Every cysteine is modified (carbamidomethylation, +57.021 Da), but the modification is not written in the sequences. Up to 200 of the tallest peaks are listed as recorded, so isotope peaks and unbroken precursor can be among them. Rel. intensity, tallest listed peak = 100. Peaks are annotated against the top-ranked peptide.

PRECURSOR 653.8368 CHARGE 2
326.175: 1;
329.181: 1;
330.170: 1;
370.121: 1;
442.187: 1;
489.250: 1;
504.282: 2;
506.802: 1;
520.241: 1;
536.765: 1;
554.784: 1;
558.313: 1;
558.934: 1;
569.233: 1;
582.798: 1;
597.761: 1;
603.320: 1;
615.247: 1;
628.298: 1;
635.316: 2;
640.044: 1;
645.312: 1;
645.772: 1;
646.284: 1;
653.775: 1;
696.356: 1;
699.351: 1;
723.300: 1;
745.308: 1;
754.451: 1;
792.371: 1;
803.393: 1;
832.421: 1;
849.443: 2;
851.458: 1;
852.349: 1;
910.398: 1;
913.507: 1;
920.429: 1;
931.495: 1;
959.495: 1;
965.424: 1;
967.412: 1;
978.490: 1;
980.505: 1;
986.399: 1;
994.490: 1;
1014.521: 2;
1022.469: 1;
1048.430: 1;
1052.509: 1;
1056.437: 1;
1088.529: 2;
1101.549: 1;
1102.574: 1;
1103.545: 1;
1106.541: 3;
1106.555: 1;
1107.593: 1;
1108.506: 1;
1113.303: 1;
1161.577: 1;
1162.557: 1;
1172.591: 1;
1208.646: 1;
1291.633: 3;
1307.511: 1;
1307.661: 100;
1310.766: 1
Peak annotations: 504.282: y4 | 635.316: y5 | 849.443: y6 | 978.490: y7 | 1106.541: y8 | 603.320: y9^2 | 329.181: b3 | 803.393: b6 | 832.421: y6-NH3 | 1088.529: y8-H2O | 645.312: parent-NH3^2
Potential peptides:
1. TVQEK(hib)MDTIR - 40%
Precursor neutral mass: 1305.659 Da

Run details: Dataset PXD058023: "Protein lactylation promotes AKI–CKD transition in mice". Origin (species): Mus musculus. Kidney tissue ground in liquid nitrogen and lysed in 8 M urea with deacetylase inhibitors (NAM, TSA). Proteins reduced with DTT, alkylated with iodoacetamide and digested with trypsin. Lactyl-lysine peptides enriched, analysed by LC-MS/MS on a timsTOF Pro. Sample conditions: material: kidney. Protease: trypsin. Note that the instrument was timsTOF Pro. Note that fragments of known charge are reported as if singly charged.